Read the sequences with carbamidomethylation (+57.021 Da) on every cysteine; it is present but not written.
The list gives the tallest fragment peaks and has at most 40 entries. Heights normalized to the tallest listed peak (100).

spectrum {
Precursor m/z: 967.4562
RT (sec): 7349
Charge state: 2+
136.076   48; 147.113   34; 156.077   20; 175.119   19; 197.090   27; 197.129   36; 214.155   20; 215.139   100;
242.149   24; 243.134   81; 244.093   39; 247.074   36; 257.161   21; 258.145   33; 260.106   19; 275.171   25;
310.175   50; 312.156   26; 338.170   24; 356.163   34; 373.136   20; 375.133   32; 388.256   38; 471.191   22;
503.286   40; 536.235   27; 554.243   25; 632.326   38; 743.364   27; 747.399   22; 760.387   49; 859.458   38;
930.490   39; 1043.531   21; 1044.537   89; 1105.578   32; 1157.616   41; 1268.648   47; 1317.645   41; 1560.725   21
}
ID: ELMDQCINAVQEDLQK (very high)
Mods: only the fixed ones | Theoretical neutral mass: 1932.8921 Da | Error: +3.0 ppm | Backbone bonds with an ion: 13 of 15 | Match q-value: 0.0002 | Source protein: E3 UFM1-protein ligase 1 homolog (ufl-1, Q17750) | Protein positions: 304-319 | Organism: Caenorhabditis elegans | Order taken from the database: E1-L2, D4-Q5
Fragment matches: [(147.113, "y1 +K"), (275.171, "y2 +Q"), (388.256, "y3 +L"), (503.286, "y4 +D"), (632.326, "y5 +E"), (760.387, "y6 +Q"), (859.458, "y7 +V"), (930.490, "y8 +A"), (1044.537, "y9 +N"), (1157.616, "y10 +I"), (1317.645, "y11 +C"), (1560.725, "y13 +DQ"), (243.134, "b2 +EL"), (257.161, "y2-H2O"), (258.145, "y2-NH3"), (743.364, "y6-NH3"), (356.163, "b3-H2O"), (471.191, "b4-H2O"), (215.139, "a2"), (214.155, "int. LQ-CO"), (242.149, "int. LQ"), (244.093, "int. DQ"), (247.074, "int. MD"), (373.136, "int. QED"), (375.133, "int. MDQ")]

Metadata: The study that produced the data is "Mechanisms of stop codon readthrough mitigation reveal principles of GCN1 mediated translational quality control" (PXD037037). Species listed for the study: Caenorhabditis elegans and Homo sapiens. Peptides were produced with trypsin as the protease. Note that the data were acquired on Q Exactive HF with HCD fragmentation.